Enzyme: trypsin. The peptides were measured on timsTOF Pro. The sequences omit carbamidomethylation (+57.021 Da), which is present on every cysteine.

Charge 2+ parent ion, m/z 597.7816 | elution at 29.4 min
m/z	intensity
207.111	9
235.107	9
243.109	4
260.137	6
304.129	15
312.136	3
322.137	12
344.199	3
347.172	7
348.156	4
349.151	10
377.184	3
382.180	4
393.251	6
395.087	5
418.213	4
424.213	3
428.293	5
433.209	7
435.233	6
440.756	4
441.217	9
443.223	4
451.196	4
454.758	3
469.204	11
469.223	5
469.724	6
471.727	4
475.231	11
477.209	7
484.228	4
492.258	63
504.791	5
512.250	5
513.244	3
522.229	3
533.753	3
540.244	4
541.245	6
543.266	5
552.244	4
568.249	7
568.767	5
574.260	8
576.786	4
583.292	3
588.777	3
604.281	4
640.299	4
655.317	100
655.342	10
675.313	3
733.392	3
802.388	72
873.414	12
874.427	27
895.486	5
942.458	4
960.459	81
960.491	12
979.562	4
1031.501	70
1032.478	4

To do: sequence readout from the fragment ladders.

The precursor at m/z 597.7816, charge 2+, has a neutral mass of 1193.549 Da.

The y ladder begins at 19.018 (water plus a proton) and is read from the C-terminus:
y? 435.233: +416.215 = an unassigned stretch
y? 492.258: +57.025 = G
y? 655.317: +163.059 = Y
y? 802.388: +147.071 = F
y? 873.414: +71.026 = A
y? 960.459: +87.045 = S
y? 1031.501: +71.042 = A
Whole peptide (MH+) minus the last y ion: 163.05 = Y

b ladder from the N-terminus, baseline proton = 1.007:
b2 235.107: +234.100 = tentatively A + Y, or F + S, or H + P, order unknown
b3 322.137: +87.030 = S
b5 540.244: +218.107 = tentatively A + F, order unknown

From these steps alone: YASAFYG<416.215>.

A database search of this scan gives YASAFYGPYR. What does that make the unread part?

- PYR: calculated 416.217, observed 416.215
The peptide's calculated mass is 1193.551 Da.

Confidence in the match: confident, 99%
Marked peaks: 435.233 (y3) | 492.258 (y4) | 655.317 (y5) | 802.388 (y6) | 873.414 (y7) | 960.459 (y8) | 1031.501 (y9) | 235.107 (b2) | 322.137 (b3) | 540.244 (b5) | 418.213 (y3-NH3) | 475.231 (y4-NH3) | 942.458 (y8-H2O) | 471.727 (y8-H2O 2+) | 304.129 (b3-H2O) | 522.229 (b5-H2O) | 207.111 (a2) | 512.250 (a5) | 588.777 (precursor-H2O 2+) | 469.204 (int. SAFY)